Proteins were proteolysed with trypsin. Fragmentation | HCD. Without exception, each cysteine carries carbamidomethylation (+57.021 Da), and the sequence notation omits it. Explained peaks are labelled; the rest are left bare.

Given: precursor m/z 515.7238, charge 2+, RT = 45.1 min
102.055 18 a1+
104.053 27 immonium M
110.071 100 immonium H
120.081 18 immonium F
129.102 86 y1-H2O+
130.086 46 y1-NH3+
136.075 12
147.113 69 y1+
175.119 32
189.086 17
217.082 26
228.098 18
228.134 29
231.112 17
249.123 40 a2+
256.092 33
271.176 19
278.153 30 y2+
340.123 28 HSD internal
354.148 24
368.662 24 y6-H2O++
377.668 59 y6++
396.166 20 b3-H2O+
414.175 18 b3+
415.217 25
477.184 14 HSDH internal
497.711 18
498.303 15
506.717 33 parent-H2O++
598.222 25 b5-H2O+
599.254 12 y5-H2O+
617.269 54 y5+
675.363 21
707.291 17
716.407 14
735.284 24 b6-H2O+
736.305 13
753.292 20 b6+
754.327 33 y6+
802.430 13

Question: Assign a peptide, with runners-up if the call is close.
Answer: EFHSDHMK [99%]